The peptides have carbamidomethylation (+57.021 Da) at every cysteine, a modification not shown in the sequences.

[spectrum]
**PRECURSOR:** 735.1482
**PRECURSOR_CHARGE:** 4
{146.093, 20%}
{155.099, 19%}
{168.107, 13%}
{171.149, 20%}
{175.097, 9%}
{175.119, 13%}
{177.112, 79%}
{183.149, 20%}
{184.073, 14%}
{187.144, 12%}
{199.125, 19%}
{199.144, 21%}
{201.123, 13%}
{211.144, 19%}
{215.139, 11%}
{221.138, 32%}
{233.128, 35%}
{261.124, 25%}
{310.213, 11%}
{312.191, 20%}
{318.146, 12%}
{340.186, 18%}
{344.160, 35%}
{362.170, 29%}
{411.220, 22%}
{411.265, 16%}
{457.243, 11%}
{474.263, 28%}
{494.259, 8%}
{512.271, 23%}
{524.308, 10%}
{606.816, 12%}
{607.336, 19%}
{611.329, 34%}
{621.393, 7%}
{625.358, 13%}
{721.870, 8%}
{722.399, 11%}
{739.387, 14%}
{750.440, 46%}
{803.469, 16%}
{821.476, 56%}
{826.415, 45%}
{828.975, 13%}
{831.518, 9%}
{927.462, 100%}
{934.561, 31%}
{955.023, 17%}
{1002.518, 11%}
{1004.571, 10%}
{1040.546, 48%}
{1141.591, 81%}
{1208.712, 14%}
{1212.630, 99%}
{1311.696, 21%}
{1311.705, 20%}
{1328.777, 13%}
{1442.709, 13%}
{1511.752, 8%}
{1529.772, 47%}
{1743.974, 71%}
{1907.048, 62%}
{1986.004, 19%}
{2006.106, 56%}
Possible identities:
  TPIVPLEALPYTLSMVATITSQHGIER (99%)
Theoretical neutral mass: 2936.5681 Da
Precursor error: -1.5 ppm
Matched intensity: 65%
Cleavages seen: 18 of 26
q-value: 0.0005
Stretches of unproven order: T1-I3, P5-L6, P10-L13, G24-E26
Peak assignments: 927.462: y8; 1212.630: y11; 1141.591: y10; 821.476: b8; 1040.546: y9; 1529.772: y14; 750.440: b7; 826.415: y7; 233.128: int(PY-CO); 344.160: int(PYT-H2O); 611.329: y5; 934.561: b9; 362.170: int(PYT); 474.263: y4; 261.124: int(PY); 512.271: y9-NH3++; 411.220: int(PLEA); 312.191: b3; 183.149: int(PI-CO); 1311.705: y12; 1986.004: y18-H2O; 211.144: int(PI); 340.186: int(PLE); 803.469: b8-H2O; 411.265: b4; 739.387: y6; 175.119: y1; 201.123: int(LS); 606.816: y11++; 318.146: int(SMV); 187.144: int(TL-CO); 1002.518: y18++; 310.213: int(PIV); 215.139: int(TL); 457.243: y4-NH3; 524.308: int(PLEAL); 1511.752: y14-H2O; 721.870: y13++; 621.393: b6

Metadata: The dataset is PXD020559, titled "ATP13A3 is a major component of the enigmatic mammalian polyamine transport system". This sample is of Cricetulus griseus origin. Conditions of this sample: strain: CHO cells; material: cells; extract: membrane fraction. Enzyme used for proteolysis: trypsin. Recorded on Q Exactive HF. These are deconvoluted peaks, so an ion of higher charge, the precursor included, can appear at its 1+ m/z.